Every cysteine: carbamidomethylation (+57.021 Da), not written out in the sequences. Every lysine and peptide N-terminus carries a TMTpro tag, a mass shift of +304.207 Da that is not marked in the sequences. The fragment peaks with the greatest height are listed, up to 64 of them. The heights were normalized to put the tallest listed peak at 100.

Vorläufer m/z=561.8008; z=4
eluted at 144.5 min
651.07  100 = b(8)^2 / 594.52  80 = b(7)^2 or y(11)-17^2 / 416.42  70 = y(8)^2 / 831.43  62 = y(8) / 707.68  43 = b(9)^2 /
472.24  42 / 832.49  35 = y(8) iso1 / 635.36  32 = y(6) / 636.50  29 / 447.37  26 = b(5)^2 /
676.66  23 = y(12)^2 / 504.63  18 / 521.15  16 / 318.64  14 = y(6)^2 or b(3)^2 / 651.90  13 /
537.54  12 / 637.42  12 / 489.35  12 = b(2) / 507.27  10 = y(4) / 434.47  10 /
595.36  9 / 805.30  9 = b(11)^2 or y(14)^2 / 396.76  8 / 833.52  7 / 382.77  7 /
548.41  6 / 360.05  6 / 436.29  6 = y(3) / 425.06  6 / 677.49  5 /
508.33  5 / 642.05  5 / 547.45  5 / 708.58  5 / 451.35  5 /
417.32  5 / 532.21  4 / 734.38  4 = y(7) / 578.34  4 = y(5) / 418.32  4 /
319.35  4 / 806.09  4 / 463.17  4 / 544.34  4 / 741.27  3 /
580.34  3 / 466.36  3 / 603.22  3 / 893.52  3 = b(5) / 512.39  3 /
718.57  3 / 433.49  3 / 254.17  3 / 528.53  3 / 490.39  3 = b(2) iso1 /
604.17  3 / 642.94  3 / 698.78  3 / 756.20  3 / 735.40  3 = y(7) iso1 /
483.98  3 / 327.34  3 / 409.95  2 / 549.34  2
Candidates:
  LAM[Oxidation]QEFM[Oxidation]ILPVGAANFR (confident, 99%)
Modified residues: oxidation on M3 and oxidation on M7
Theoretical neutral mass: 2243.1767 Da
Intensity explained: 64%
Bond coverage: 9 of 16
Species: Homo sapiens

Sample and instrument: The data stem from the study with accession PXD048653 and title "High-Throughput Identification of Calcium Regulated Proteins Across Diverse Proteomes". Taxon: Homo sapiens. Cleaved with trypsin. Mass spectrometer Orbitrap Eclipse, fragmentation CID. Fragment masses are of low resolution, good to about 0.5 m/z.